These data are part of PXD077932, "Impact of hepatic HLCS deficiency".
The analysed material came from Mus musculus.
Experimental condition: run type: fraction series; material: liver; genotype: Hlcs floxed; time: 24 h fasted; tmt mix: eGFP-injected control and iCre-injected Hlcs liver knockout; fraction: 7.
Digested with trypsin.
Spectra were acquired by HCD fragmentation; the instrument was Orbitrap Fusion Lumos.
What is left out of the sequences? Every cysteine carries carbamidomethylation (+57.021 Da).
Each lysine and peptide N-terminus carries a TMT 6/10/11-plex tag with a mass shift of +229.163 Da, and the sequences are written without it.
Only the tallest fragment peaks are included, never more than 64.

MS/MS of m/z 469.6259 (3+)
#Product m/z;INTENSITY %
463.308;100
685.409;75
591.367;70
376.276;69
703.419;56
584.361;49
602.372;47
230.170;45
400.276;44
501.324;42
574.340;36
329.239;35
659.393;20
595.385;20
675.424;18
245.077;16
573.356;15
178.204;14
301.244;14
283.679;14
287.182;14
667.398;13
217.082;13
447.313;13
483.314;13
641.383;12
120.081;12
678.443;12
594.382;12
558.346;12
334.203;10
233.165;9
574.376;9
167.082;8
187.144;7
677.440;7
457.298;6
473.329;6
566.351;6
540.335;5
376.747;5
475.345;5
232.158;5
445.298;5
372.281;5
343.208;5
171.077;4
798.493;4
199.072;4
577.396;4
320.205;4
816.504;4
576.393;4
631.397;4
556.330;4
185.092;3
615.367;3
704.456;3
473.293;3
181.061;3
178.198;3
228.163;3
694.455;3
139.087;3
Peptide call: VATTTIQSK
Confidence: near certain, 99%
PTMs: only the fixed ones; Elemental formula: C56[13C]8H113N13[15N]2O19; Precursor error: +0.9 ppm; Share of listed intensity explained: 72%; Backbone bonds with an ion: 8 of 8; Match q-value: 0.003; Protein: Inter-alpha-trypsin inhibitor heavy chain H2 (Itih2, Q61703); Location: 85-93; Protein's organism: Mus musculus; Order not shown by the fragments: none
Fragment assignments: intact tag at 230.170; y2++ at 232.158; y3-H2O++ at 287.182; a1 at 301.244; b1 at 329.239; a2 at 372.281; y1 at 376.276; b2 at 400.276; y2-H2O at 445.298; y2 at 463.308; a3 at 473.329; b3-H2O at 483.314; b3 at 501.324; y3-H2O at 573.356; y3-NH3 at 574.340; a4 at 574.376; b4-H2O at 584.361; y3 at 591.367; b4 at 602.372; a5 at 675.424; b5-H2O at 685.409; b5 at 703.419; y4 at 704.456; b6-H2O at 798.493; b6 at 816.504